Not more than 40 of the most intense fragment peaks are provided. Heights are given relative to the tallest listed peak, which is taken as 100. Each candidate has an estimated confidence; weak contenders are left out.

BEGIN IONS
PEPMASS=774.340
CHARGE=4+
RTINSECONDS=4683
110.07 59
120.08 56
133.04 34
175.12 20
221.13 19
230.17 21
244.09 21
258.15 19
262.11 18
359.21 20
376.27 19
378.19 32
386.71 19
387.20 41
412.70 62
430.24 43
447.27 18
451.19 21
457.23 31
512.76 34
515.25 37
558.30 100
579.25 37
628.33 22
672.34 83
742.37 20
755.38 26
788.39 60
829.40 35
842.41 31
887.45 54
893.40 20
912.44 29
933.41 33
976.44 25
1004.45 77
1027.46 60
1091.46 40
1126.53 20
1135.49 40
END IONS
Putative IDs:
1) (+229.16)-EAQNTC(+57.02)AMLTTFNEVDM(+15.99)SNIQEM(+15.99)R | very likely, 90%
Elemental formula: C122[13C]4H205N34[15N]O47S4
Bonds covered: 11 of 23
From protein: Dihydrolipoyllysine-residue succinyltransferase component of 2-oxoglutarate dehydrogenase complex, mitochondrial (Dlst, Q9D2G2)
Location: 241-264
Measured neutral mass: 3093.331 Da
Stretches of unproven order: T5-C6, L9-M17, S18-I20, E22-M23
Annotation: 558.30 b3; 672.34 b4; 1004.45 b7; 120.08 Imm-F; 430.24 b2; 387.20 y3-CH4SO; 1135.49 b8; 1091.46 y9-CH4SO; 579.25 y4; 515.25 y4-CH4SO; 829.40 y7-CH4SO; 133.04 Imm-C(cam); 933.41 b6; 755.38 b5-H2O; 628.33 y5-CH4SO; 451.19 y3; 230.17 whole tag; 244.09 int NE; 742.37 y6-CH4SO; 175.12 y1; 359.21 b1; 893.40 y7; 258.15 y2-CH4SO; 262.11 int FN

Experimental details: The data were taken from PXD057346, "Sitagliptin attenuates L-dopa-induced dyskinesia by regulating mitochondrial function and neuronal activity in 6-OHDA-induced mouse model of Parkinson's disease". The sample was taken from Mus musculus. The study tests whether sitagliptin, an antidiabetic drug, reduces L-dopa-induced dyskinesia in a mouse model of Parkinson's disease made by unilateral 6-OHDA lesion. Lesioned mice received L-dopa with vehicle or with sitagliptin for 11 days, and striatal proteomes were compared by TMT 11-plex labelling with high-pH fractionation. Experimental condition: run type: fraction series; material: striatum; mixed conditions: vehicle + L-dopa and sitagliptin + L-dopa; fraction: fraction 07. Enzyme: trypsin. MS instrument: Orbitrap Exploris 240 | fragmentation: HCD.